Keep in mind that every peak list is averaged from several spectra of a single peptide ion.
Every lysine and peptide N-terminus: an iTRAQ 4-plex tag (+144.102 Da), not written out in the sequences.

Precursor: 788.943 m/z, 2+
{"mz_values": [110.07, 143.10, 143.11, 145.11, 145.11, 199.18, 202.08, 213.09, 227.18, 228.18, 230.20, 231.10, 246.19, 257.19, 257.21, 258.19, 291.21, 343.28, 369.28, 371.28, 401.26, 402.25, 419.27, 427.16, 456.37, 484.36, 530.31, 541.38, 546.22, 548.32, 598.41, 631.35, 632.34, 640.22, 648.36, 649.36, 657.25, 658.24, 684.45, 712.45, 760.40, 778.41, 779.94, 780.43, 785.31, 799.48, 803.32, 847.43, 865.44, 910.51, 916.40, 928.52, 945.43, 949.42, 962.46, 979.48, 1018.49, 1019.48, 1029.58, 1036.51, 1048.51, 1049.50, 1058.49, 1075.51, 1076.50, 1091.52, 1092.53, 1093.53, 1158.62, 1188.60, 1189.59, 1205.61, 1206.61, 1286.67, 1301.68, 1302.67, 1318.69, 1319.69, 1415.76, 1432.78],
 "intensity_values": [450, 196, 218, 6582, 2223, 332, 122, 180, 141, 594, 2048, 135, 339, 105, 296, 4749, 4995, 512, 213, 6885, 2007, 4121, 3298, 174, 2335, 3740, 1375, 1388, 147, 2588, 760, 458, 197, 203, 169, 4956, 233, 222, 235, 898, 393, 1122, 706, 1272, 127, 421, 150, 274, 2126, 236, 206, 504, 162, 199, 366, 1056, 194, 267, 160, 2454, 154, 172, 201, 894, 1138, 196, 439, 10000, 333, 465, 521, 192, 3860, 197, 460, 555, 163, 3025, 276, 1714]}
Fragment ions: 291.21 y(1), 419.27 y(2), 548.32 y(3), 649.36 y(4), 778.41 y(5), 865.44 y(6), 979.48 y(7), 1036.51 y(8), 1093.53 y(9), 1206.61 y(10), 1319.69 y(11), 258.19 b(1), 371.28 b(2), 484.36 b(3), 541.38 b(4), 598.41 b(5), 712.45 b(6), 799.48 b(7), 928.52 b(8), 1029.58 b(9), 1158.62 b(10), 1286.67 b(11), 401.26 y(2)-H2O, 402.25 y(2)-NH3, 530.31 y(3)-H2O, 631.35 y(4)-H2O, 632.34 y(4)-NH3, 760.40 y(5)-H2O, 847.43 y(6)-H2O, 962.46 y(7)-NH3, 1018.49 y(8)-H2O, 1019.48 y(8)-NH3, 1075.51 y(9)-H2O, 1076.50 y(9)-NH3, 1188.60 y(10)-H2O, 1189.59 y(10)-NH3, 1301.68 y(11)-H2O, 1302.67 y(11)-NH3, 910.51 b(8)-H2O, 230.20 a(1), 343.28 a(2), 456.37 a(3), 684.45 a(6), 779.94 p-H2O^2, 780.43 p-NH3^2, 199.18 int(LI-CO), 202.08 int(NS), 213.09 int(ET-H2O), 227.18 int(LI), 231.10 int(ET), 145.11 whole tag
Interpretation: ILIGGNSETEQK [99%]
Modified residues: only the fixed ones | Elemental formula: C62[13C]6H117N17[15N]2O23 | Residues whose order the peaks leave open: none

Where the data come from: The analysed material came from Plasmodium falciparum. Fragmentation: HCD.